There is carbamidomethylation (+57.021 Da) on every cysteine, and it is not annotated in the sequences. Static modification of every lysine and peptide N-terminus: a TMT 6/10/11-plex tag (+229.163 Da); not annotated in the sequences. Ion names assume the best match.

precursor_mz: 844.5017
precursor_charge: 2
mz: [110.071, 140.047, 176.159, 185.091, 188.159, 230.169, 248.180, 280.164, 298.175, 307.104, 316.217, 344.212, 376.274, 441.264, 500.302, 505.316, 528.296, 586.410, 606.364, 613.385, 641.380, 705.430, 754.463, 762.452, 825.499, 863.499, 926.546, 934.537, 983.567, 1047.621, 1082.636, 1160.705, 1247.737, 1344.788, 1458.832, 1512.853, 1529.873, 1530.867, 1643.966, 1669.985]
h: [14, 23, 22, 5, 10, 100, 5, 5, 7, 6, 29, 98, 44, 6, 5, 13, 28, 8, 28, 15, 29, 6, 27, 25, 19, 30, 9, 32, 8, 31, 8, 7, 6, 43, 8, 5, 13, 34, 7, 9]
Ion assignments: 376.274 is y1 | 505.316 is y2 | 606.364 is y3 | 705.430 is y4 | 762.452 is y5 | 863.499 is y6 | 934.537 is y7 | 1047.621 is y8 | 1160.705 is y9 | 1247.737 is y10 | 1344.788 is y11 | 344.212 is b1 | 441.264 is b2 | 528.296 is b3 | 641.380 is b4 | 754.463 is b5 | 825.499 is b6 | 926.546 is b7 | 983.567 is b8 | 1082.636 is b9 | 316.217 is a1 | 500.302 is a3 | 613.385 is a4 | 185.091 is internal PS | 280.164 is internal PSI-18 | 298.175 is internal PSI | 230.169 is cleaved tag
Candidate sequences:
#1 NPSILATGVTEK | near certain
Molecular formula: C69[13C]8H132N16[15N]2O23 | Calculated monoisotopic mass: 1686.9922 Da | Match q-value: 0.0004

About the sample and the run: The origin of the sample is Nematostella vectensis. Sample details: material: decellularized mesoglea (extracellular matrix). The sample was digested using trypsin. The mass spectrometer used for acquisition was Q Exactive.